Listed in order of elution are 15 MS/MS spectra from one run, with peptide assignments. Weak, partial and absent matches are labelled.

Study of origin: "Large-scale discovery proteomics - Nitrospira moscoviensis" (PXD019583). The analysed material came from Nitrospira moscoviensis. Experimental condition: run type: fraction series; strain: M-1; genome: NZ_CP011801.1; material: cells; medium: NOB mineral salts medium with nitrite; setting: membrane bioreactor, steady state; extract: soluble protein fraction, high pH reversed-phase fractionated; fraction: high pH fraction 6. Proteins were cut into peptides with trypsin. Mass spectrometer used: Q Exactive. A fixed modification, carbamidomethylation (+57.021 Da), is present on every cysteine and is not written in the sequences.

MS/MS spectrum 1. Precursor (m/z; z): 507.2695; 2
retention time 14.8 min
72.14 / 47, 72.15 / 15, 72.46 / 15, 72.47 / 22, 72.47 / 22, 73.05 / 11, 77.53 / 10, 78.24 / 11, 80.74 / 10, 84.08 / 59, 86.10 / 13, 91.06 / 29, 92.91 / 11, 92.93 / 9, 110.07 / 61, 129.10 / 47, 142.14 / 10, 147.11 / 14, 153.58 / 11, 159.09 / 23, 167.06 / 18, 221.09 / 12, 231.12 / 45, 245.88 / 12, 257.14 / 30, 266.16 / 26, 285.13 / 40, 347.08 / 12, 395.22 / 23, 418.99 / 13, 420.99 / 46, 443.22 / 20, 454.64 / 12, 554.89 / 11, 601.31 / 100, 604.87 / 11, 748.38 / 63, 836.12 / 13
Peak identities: 601.31 is y5 | 748.38 is y6 +F | 443.22 is y7^2 +H | 266.16 is b2 +KH | 395.22 is b3-H2O | 84.08 is K-NH3 immonium | 110.07 is H immonium
Peptide matches: {"KHFPMTPR": "90%"}
Intensity explained: 37%; Bond coverage: 3 of 7

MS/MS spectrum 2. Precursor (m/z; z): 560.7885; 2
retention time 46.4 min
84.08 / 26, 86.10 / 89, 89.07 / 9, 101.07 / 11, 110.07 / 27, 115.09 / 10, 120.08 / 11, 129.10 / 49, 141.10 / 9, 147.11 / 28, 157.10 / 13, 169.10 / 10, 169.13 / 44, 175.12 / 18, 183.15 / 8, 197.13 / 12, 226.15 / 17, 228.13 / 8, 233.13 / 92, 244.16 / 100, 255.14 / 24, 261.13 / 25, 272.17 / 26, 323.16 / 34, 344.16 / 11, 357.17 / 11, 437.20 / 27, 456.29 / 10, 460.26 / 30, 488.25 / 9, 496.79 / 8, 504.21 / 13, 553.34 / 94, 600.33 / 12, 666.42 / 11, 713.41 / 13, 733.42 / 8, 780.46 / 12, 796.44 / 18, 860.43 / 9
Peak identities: 147.11 is y1 +K | 244.16 is y2 +P | 600.33 is y5 +DQL | 713.41 is y6 +I | 261.13 is b2 +M[Oxidation]I | 129.10 is y1-H2O | 226.15 is y2-H2O | 197.13 is b2-CH4SO | 344.16 is b3-CH4SO | 233.13 is a2 | 357.17 is int. IDQ | 504.21 is int. M[Oxidation]IDQ | 84.08 is K-NH3 immonium | 86.10 is L/I immonium | 101.07 is Q immonium
Peptide matches: {"M[Oxidation]IM[Oxidation]IDQLPK": "99%"}
Intensity explained: 51%; Bond coverage: 5 of 8

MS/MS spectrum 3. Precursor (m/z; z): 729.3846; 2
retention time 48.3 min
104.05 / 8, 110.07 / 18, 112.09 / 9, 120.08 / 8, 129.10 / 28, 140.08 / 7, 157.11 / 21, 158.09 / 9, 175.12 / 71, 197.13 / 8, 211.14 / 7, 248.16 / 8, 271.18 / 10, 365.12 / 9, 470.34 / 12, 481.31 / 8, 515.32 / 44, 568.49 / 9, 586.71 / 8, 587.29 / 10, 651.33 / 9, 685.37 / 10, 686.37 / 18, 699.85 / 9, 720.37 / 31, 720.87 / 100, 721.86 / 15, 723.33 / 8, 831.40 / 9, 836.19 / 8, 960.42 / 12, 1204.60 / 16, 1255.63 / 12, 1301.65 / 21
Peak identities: 175.12 is y1 +R | 1204.60 is y11 | 1301.65 is y12 +P | 651.33 is y12^2 | 587.29 is b5 | 960.42 is b9 | 157.11 is y1-H2O | 158.09 is y1-NH3 | 271.18 is y2-NH3 | 481.31 is y4-NH3 | 720.37 is prec-H2O^2 | 720.87 is prec-NH3^2 | 211.14 is int. PL | 104.05 is M immonium | 112.09 is R-NH3 immonium | 120.08 is F immonium
Peptide matches: {"RPGFEGGQMPLIR": "90%"}
Intensity explained: 60%; Bond coverage: 5 of 12

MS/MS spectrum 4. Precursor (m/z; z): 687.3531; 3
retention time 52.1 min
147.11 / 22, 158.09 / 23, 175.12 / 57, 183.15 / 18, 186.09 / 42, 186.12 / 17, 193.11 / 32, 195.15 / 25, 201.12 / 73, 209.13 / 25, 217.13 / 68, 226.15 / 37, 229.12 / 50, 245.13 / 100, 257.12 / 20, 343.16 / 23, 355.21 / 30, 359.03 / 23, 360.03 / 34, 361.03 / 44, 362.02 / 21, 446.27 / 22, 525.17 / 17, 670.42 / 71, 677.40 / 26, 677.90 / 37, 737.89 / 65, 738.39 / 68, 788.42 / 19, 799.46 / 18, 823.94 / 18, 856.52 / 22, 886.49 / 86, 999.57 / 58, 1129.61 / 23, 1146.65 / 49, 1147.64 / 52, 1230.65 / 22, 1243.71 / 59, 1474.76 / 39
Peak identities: 147.11 is y1 +K | 1129.61 is y10 | 1230.65 is y11 +T | 1474.76 is y13 +PF | 737.89 is y13^2 | 788.42 is y14^2 +T | 823.94 is y15^2 +A | 229.12 is b2 +VE | 343.16 is b3 +N | 201.12 is a2 | 257.12 is int. NAA | 738.39 is y13^2 isotope
Peptide matches: {"VENAATPFTSACRPGQILK": "90%"}
Intensity explained: 28%; Bond coverage: 8 of 18
Looks chimeric with: KPFISEPTALIR, charge 2, m/z 686.40; its peaks: 175.12 is y1 | 226.15 is b2 | 670.42 is y6 | 799.46 is y7 | 886.49 is y8 | 999.57 is y9 | 1146.65 is y10

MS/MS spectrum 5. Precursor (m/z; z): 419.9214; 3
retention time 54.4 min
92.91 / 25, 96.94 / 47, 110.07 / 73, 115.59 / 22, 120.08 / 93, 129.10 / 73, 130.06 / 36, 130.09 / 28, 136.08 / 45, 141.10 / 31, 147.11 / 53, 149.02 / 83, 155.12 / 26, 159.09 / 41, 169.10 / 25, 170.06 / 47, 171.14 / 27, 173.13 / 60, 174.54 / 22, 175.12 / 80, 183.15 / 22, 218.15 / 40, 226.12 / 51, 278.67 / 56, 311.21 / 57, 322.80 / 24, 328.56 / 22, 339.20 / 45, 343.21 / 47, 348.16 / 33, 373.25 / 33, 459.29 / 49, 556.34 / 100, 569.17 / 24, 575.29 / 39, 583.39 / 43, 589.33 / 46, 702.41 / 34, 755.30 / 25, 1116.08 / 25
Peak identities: 147.11 is y1 +K | 218.15 is y2 +A | 459.29 is y5 +AGI | 556.34 is y6 +P | 278.67 is y6^2 | 589.33 is b5 | 702.41 is b6 +L | 129.10 is y1-H2O | 130.09 is y1-NH3 | 226.12 is int. PAG | 339.20 is int. LPAG | 120.08 is F immonium
Peptide matches: {"KEFLALPAGIAK": "90%"}
Intensity explained: 38%; Bond coverage: 5 of 11

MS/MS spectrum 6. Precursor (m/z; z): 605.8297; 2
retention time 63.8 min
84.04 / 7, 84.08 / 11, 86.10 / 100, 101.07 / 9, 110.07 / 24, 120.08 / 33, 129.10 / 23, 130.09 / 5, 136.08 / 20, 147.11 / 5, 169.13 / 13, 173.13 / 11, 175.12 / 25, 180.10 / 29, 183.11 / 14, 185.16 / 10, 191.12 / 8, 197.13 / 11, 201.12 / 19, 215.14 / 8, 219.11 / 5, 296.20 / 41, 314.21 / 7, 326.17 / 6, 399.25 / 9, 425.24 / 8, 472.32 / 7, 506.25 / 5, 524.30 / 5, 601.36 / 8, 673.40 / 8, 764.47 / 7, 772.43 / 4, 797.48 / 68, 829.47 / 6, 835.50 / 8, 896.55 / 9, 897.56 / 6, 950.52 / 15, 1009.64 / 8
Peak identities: 175.12 is y1 +R | 764.47 is y6 | 835.50 is y7 +A | 950.52 is y8 +D | 197.13 is b2-CH4SO | 86.10 is L/I immonium | 136.08 is Y immonium
Peptide matches: {"LM[Oxidation]DASYLILR": "75%", "AFYGVGSVVGVR": "10%", "anything else": "15%"}
The evidence is split between these peptides.

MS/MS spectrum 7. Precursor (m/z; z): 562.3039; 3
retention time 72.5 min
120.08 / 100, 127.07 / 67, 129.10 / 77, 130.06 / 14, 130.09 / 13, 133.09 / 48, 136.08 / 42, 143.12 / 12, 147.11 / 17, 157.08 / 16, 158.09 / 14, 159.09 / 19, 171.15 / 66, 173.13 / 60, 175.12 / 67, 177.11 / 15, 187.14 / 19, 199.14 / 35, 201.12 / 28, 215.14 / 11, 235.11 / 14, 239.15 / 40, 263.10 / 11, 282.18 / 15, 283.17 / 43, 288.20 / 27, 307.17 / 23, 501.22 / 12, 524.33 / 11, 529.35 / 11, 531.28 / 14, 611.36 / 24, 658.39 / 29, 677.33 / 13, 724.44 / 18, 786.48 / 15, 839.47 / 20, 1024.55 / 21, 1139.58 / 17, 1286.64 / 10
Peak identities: 175.12 is y1 +R | 288.20 is y2 +L | 524.33 is y4 +HV | 611.36 is y5 +S | 724.44 is y6 +L | 839.47 is y7 +D | 1024.55 is y9 +GQ | 1139.58 is y10 +D | 1286.64 is y11 +F | 199.14 is b2 +VV | 158.09 is y1-NH3 | 282.18 is b3-H2O | 171.15 is a2 | 120.08 is F immonium
Peptide matches: {"VVTVFDGQDLSHVLR": "99%"}
Intensity explained: 39%; Bond coverage: 10 of 14

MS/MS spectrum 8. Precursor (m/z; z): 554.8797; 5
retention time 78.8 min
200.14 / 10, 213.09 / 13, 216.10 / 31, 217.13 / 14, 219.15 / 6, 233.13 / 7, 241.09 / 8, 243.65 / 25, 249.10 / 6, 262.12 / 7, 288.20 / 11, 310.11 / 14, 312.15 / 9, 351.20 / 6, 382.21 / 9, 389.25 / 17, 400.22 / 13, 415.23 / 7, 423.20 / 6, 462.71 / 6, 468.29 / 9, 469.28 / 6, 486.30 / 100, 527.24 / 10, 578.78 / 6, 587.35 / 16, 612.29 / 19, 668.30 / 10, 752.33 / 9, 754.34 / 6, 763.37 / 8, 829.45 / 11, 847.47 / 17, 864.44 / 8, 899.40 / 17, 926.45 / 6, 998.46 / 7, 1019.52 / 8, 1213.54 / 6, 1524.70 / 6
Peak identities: 288.20 is y2 +LR | 389.25 is y3 +T | 486.30 is y4 +P | 243.65 is y4^2 | 587.35 is y5 +T | 847.47 is y7 +PY | 1019.52 is y9 +GD | 578.78 is y10^2 +H | 400.22 is b4 | 612.29 is b6 +PD | 926.45 is b9 +VSQ | 468.29 is y4-H2O | 469.28 is y4-NH3 | 829.45 is y7-H2O | 415.23 is y7-H2O^2 | 382.21 is b4-H2O | 213.09 is int. PD | 216.10 is int. TN | 262.12 is int. FN | 310.11 is int. HGD | 312.15 is int. PDV | 423.20 is int. IHGD | 527.24 is int. PDVSQ
Peptide matches: {"LATNPDVSQVFNSQIHGDPYTPTLR": "90%"}
Intensity explained: 73%; Bond coverage: 10 of 24

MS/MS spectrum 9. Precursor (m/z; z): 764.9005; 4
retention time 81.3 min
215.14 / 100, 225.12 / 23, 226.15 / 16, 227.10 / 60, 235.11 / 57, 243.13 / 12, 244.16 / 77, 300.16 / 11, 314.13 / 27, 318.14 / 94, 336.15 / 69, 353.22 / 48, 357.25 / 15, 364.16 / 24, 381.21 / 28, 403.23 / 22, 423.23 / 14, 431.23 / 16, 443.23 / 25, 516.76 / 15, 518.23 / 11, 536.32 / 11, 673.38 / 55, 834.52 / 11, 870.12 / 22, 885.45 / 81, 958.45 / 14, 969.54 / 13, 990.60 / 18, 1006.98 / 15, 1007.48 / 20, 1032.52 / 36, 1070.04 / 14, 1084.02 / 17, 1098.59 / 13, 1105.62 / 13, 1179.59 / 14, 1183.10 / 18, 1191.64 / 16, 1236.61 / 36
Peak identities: 244.16 is y2 +PK | 357.25 is y3 +L | 834.52 is y7 | 990.60 is y9 +GV | 1105.62 is y10 +D | 969.54 is y18^2 | 1098.59 is y20^2 +EE | 1191.64 is y22^2 +SV | 870.12 is y24^3 +PE | 235.11 is b2 +SF | 336.15 is b3 +T | 226.15 is y2-H2O | 318.14 is b3-H2O | 431.23 is b4-H2O | 314.13 is int. PES
Peptide matches: {"SFTLPESVEEGGVKAEYKDGVLNLHLPK": "90%"}
Intensity explained: 40%; Bond coverage: 11 of 27
Looks chimeric with: EIGVMPEHPGPPPENNQGFFPDHLFTR, charge 4, m/z 765.61; its peaks: 243.13 is b2 | 423.23 is y3 | 536.32 is y4 | 673.38 is y5 | 885.45 is y7 | 1032.52 is y8 | 1179.59 is y9 | 1236.61 is y10

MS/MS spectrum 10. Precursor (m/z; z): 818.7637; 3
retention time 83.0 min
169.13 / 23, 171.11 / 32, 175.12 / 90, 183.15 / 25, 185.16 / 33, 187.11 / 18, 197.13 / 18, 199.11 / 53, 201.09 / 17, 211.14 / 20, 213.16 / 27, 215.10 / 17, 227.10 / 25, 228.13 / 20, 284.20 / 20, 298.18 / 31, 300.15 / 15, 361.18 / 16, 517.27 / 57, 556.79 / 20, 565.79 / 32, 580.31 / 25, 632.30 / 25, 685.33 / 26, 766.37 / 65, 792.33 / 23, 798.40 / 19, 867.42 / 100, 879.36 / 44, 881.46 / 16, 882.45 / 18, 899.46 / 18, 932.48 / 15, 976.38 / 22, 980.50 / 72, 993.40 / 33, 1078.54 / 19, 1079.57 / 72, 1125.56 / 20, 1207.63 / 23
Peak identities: 175.12 is y1 +R | 580.31 is y4 +YIE | 766.37 is y6 +GE | 867.42 is y7 +T | 980.50 is y8 +I | 1079.57 is y9 +V | 1207.63 is y10 +Q | 199.11 is b2 +TP | 298.18 is b3 +V | 565.79 is b11-H2O^2 | 171.11 is a2 | 169.13 is int. PV-CO | 185.16 is int. VI-CO | 187.11 is int. SV | 197.13 is int. PV | 213.16 is int. VI | 228.13 is int. VQ
Peptide matches: {"TPVPVEHLTSSVQVITGEYIER": "90%"}
Intensity explained: 58%; Bond coverage: 9 of 21

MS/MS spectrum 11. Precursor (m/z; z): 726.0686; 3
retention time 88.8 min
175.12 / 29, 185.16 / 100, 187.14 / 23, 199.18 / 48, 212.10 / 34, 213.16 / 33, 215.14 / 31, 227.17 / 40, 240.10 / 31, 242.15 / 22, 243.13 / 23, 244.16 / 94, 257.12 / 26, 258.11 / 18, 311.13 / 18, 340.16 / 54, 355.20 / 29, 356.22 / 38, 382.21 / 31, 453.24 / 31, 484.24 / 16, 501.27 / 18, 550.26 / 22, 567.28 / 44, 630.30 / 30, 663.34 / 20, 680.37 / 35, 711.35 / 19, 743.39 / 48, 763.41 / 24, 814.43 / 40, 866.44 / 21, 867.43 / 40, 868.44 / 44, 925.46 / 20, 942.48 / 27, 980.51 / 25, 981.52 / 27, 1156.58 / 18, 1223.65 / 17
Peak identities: 244.16 is y2 +PK | 501.27 is y4 +QE | 630.30 is y5 +E | 743.39 is y6 +L | 814.43 is y7 +A | 942.48 is y8 +Q | 213.16 is b2 +LV | 355.20 is y3-H2O | 484.24 is y4-NH3 | 925.46 is y8-NH3 | 185.16 is a2 | 340.16 is int. PNQ | 453.24 is int. PNQL | 567.28 is int. PNQLN | 680.37 is int. PNQLNI
Peptide matches: {"LVPNQLNITLQQALEQEPK": "90%"}
Intensity explained: 47%; Bond coverage: 7 of 18

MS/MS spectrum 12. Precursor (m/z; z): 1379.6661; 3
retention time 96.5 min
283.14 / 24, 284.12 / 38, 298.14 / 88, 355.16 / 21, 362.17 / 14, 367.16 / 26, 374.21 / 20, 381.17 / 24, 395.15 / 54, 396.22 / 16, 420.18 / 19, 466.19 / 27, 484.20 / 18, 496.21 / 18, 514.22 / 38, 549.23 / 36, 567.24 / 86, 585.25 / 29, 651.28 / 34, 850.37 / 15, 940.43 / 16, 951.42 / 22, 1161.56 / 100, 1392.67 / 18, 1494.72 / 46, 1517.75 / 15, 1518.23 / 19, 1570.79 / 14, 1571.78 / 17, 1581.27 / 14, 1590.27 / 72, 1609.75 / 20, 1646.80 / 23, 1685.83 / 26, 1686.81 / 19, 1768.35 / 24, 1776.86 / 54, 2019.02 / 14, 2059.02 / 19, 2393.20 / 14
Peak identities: 514.22 is y4 | 651.28 is y5 +H | 850.37 is y7 +AQ | 951.42 is y8 +T | 1161.56 is y10 +PI | 1494.72 is y13 +YGI | 1609.75 is y14 +D | 1392.67 is y24^2 | 1590.27 is y28^2 | 1646.80 is y29^2 +L | 1776.86 is y31^2 +PY | 284.12 is b3 +EGP | 484.20 is b5 +EA | 585.25 is b6 +T | 496.21 is y4-H2O | 1581.27 is y28-H2O^2 | 1768.35 is y31-NH3^2 | 395.15 is b4-H2O | 466.19 is b5-H2O | 567.24 is b6-H2O | 940.43 is b9-H2O | 283.14 is int. PNA | 298.14 is int. PEA | 355.16 is int. GPEA | 362.17 is int. TPY | 374.21 is int. PYL | 396.22 is int. LPNA
Peptide matches: {"EGPEATPYLPNAIFTTNPFVRPDDYGIPITAQHHDDK": "90%"}
Intensity explained: 78%; Bond coverage: 13 of 36

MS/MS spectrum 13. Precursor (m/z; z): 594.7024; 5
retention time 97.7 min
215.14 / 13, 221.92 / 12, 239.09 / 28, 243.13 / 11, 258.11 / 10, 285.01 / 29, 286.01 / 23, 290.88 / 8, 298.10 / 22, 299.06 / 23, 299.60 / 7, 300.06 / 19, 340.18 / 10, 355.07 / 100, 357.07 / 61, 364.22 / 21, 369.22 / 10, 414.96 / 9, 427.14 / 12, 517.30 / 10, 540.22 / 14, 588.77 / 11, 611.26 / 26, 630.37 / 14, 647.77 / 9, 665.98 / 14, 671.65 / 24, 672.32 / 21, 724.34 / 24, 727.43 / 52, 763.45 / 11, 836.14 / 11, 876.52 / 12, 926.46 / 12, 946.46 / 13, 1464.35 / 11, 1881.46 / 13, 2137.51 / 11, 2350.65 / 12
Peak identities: 517.30 is y4 | 630.37 is y5 +L | 727.43 is y6 +P | 364.22 is y6^2 | 298.10 is b2 +CH | 427.14 is b3 +E | 540.22 is b4 +L | 611.26 is b5 +A | 724.34 is b6 +L | 671.65 is b18^3 | 340.18 is int. PLE
Peptide matches: {"CHELALLADELLHTHGSDVMPLEQLK": "90%"}
Intensity explained: 30%; Bond coverage: 9 of 25

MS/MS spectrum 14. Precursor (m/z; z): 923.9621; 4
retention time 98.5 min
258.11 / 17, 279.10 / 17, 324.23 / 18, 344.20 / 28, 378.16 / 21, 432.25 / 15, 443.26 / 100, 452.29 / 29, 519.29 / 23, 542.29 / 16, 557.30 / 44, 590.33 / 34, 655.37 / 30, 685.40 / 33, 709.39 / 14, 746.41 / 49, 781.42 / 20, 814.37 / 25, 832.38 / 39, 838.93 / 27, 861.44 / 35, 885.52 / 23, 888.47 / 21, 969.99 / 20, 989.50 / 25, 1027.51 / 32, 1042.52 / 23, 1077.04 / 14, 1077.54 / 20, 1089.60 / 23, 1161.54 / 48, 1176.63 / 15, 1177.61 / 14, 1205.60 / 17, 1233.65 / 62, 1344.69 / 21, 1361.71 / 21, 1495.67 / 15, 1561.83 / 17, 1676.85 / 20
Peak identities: 443.26 is y4 | 557.30 is y5 +N | 685.40 is y6 +K | 885.52 is y8 +SI | 1089.60 is y10 +GF | 1176.63 is y11 +S | 1233.65 is y12 +G | 1361.71 is y13 +Q | 1561.83 is y15 +SL | 781.42 is y15^2 | 1676.85 is y16 +D | 838.93 is y16^2 | 888.47 is y17^2 +V | 969.99 is y18^2 +Y | 1027.51 is y19^2 +D | 1077.04 is y20^2 +V | 1205.60 is y23^2 +GAE | 344.20 is b3 +VIM | 832.38 is b8 | 1042.52 is b10 +PL | 1344.69 is y13-NH3 | 814.37 is b8-H2O | 258.11 is int. GAE | 279.10 is int. DY | 324.23 is int. PLL | 378.16 is int. VDY | 452.29 is int. PLLQ | 1077.54 is y20^2 isotope
Peptide matches: {"VIMDSQSAPLLQGAEVDYVDSLQGSGFSIKNPQAK": "99%"}
Intensity explained: 71%; Bond coverage: 18 of 34

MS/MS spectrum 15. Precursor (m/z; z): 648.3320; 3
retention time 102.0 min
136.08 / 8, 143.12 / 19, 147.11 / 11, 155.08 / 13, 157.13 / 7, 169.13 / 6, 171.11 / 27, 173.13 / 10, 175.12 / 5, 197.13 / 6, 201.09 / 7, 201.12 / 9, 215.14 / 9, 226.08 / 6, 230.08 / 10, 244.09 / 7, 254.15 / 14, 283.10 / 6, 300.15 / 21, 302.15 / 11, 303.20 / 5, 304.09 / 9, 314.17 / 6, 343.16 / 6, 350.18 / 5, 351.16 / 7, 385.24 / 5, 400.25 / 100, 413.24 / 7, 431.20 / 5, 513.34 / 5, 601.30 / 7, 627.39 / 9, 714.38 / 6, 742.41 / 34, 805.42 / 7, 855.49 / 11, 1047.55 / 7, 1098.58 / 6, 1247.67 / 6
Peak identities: 147.11 is y1 +K | 303.20 is y3 +GV | 400.25 is y4 +P | 513.34 is y5 +I | 627.39 is y6 +N | 742.41 is y7 +D | 855.49 is y8 +I | 1098.58 is y11 +GDA | 171.11 is b2 +VA | 300.15 is b3 +E | 413.24 is b4 +I | 601.30 is b6 +MG | 714.38 is b7 +L | 143.12 is a2 | 385.24 is a4 | 155.08 is int. PG | 201.09 is int. AE | 230.08 is int. DN | 244.09 is int. GDA | 254.15 is int. PGV | 302.15 is int. IMG | 304.09 is int. MGD | 314.17 is int. AEI | 343.16 is int. IDN | 431.20 is int. EIMG
Peptide matches: {"VAEIMGLMGDAIDNIPGVK": "99%"}
Intensity explained: 78%; Bond coverage: 13 of 18